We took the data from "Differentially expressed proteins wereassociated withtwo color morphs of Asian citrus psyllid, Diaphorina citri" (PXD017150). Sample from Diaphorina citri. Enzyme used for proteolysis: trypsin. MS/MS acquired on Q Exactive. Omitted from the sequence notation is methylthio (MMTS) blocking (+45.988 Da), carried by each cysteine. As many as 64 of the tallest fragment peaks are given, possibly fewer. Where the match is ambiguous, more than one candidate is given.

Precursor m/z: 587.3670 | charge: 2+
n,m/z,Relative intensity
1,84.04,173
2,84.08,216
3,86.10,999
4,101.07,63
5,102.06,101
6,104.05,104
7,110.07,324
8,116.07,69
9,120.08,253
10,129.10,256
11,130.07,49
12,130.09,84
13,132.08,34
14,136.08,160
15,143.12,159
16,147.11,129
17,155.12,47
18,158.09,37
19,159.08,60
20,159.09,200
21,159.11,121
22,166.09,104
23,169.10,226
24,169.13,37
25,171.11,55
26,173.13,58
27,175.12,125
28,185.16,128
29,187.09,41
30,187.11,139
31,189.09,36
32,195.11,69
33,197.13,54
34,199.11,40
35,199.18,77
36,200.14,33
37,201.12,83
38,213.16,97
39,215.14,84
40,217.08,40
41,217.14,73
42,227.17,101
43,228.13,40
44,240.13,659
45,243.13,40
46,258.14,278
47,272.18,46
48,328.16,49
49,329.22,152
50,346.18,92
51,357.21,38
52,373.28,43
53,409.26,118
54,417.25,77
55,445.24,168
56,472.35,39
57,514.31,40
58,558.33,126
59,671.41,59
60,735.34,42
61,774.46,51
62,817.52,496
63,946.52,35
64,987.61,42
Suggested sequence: VSAVPTFVILK
Match confidence: 99%
Modifications: none | Calculated monoisotopic mass: 1172.7169 Da | Precursor mass error: +2.2 ppm | Matched intensity: 69% | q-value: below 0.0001 | Source protein: Glutaredoxin-3-like (LOC103513771, A0A1S3D8V0) | Residues: 71-81 | Organism: Diaphorina citri | Residues whose order the peaks leave open: V1-S2, P5-F7
Peak identities: 86.10 -> Imm-L/I, 240.13 -> b3-H2O, 817.52 -> y7, 258.14 -> b3, 129.10 -> y1-H2O, 120.08 -> Imm-F, 169.10 -> b2-H2O, 84.08 -> Imm-K-NH3, 445.24 -> int. VPTF, 143.12 -> int. AV-CO, 329.22 -> a4, 187.11 -> b2, 147.11 -> y1, 185.16 -> int. VI-CO, 558.33 -> int. PTFVI, 159.11 -> a2, 409.26 -> y7++, 227.17 -> int. IL, 213.16 -> int. VI, 346.18 -> int. PTF, 130.09 -> y1-NH3, 199.18 -> int. IL-CO, 159.08 -> int. SA, 671.41 -> int. PTFVIL, 171.11 -> int. AV, 197.13 -> int. VP, 328.16 -> int. PTF-H2O, 373.28 -> y3, 987.61 -> y9, 199.11 -> int. PT, 472.35 -> y4, 357.21 -> b4, 169.13 -> int. VP-CO